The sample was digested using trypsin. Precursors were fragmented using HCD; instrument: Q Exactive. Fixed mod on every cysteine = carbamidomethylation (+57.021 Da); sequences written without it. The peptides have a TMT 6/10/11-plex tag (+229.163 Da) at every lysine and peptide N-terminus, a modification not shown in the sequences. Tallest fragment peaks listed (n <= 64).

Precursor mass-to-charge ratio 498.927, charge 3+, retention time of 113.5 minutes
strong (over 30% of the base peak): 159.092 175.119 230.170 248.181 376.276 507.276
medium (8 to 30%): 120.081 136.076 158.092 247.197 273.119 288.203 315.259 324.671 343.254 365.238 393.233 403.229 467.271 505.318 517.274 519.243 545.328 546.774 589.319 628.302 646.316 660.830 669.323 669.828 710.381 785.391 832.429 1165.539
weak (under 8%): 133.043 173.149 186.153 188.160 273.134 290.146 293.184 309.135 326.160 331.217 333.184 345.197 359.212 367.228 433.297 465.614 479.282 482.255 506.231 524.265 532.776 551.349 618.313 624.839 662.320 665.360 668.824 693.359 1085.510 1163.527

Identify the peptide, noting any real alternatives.
YNWRENLDR 99%

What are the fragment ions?
136.076 is immonium Y; 158.092 is y1-NH3+; 159.092 is immonium W; 175.119 is y1+; 230.170 is intact tag; 273.119 is y2-NH3+; 290.146 is y2+; 365.238 is a1+; 393.233 is b1+; 403.229 is y3+; 479.282 is a2+; 507.276 is b2+; 517.274 is y4+; 546.774 is b6++; 628.302 is y5-H2O+; 646.316 is y5+; 660.830 is b8++; 665.360 is a3+; 693.359 is b3+; 785.391 is y6-NH3+; 832.429 is b4-NH3+; 1085.510 is y8-NH3+

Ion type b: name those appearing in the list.
b1, b2, b3, b6 and b8.

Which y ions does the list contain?
y1, y2, y3, y4 and y5.